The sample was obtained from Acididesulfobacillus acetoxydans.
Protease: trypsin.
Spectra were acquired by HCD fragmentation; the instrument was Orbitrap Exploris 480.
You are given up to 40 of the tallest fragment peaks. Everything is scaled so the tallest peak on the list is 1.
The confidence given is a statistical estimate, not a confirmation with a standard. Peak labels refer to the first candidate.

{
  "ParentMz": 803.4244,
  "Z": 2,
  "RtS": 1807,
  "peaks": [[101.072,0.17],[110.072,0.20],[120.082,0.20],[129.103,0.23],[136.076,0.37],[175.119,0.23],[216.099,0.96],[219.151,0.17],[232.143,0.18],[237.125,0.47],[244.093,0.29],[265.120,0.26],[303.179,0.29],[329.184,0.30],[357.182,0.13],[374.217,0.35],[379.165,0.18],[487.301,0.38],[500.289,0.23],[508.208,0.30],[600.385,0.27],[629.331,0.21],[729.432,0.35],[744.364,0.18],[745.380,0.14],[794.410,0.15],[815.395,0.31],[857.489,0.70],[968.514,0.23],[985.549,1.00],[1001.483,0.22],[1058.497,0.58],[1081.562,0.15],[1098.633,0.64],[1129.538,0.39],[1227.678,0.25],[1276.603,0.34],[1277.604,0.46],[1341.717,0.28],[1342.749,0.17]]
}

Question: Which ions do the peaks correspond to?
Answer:
175.119: y1
232.143: y2
303.179: y3
374.217: y4
487.301: y5
600.385: y6
729.432: y7
857.489: y8
985.549: y9
1098.633: y10
1227.678: y11
1341.717: y12
265.120: b2
379.165: b3
508.208: b4
968.514: y9-17
237.125: a2
794.410: prec-18^2
216.099: internal NE-28
244.093: internal NE
357.182: internal NEL
101.072: immonium Q
136.076: immonium Y

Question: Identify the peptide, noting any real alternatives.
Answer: TYNELQQEILAAGR
Assignment confidence: 99%